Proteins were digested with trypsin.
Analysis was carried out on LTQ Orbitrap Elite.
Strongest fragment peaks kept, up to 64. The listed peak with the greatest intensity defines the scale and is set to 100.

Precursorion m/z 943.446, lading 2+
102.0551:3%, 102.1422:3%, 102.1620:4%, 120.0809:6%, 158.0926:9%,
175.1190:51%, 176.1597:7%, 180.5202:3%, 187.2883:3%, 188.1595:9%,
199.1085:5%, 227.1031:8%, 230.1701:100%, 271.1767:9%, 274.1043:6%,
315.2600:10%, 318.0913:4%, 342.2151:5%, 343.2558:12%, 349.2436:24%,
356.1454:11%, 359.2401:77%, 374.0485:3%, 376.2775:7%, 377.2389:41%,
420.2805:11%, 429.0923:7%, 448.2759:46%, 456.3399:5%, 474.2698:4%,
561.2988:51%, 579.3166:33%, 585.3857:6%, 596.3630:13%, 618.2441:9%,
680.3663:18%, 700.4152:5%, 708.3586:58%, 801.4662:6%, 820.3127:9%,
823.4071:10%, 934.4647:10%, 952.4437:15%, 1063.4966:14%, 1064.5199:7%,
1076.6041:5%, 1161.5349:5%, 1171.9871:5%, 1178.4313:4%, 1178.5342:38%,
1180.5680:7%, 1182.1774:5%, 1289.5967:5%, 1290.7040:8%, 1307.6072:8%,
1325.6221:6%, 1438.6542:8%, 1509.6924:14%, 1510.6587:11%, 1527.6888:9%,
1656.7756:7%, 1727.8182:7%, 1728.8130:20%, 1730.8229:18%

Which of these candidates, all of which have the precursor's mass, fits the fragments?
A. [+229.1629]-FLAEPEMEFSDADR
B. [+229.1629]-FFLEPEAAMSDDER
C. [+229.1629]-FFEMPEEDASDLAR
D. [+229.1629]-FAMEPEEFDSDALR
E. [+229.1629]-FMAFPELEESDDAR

Choose D, [+229.1629]-FAMEPEEFDSDALR.

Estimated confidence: 99%
Fragment annotation: 102.0551 (imm E), 120.0809 (imm F), 158.0926 (y1-NH3), 175.1190 (y1), 199.1085 (int. EP-CO), 227.1031 (int. EP), 230.1701 (tag ion), 271.1767 (y2-NH3), 274.1043 (int. SDA), 318.0913 (int. DSD), 342.2151 (y3-NH3), 349.2436 (a1), 356.1454 (int. EPE), 359.2401 (y3), 377.2389 (b1), 420.2805 (a2), 448.2759 (b2), 474.2698 (y4), 561.2988 (y5), 579.3166 (b3), 618.2441 (int. PEEFD), 680.3663 (a4), 708.3586 (b4), 952.4437 (y8), 1063.4966 (b7), 1178.5342 (y10)